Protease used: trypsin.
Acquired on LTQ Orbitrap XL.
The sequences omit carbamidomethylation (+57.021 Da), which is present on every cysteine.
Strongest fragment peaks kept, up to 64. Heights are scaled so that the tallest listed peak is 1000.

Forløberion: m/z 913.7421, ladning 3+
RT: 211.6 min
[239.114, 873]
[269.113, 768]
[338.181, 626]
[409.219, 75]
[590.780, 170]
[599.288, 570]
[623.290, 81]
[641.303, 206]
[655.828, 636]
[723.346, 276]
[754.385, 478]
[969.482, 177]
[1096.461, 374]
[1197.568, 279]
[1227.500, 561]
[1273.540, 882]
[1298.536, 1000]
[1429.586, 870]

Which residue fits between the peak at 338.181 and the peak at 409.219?
Subtraction gives 71.038, which matches the residue mass of alanine (A) (71.037).

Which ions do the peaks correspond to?
m/z 269.113: y2
m/z 723.346: y6
m/z 1096.461: y9
m/z 1227.500: y10
m/z 1298.536: y11
m/z 1429.586: y12
m/z 239.114: b2
m/z 338.181: b3
m/z 409.219: b4
m/z 641.303: b6
m/z 754.385: b7
m/z 969.482: b10
m/z 1197.568: b12
m/z 599.288: b12++
m/z 655.828: b13++
m/z 590.780: b12-NH3++

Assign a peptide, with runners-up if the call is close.
THVATMLSGANNLMAMDEEHFGLSY, firm, 99%

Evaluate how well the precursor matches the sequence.
The calculated m/z is 913.7452, so the error is -3.4 ppm.

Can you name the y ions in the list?
y2, y6, y9, y10, y11 and y12.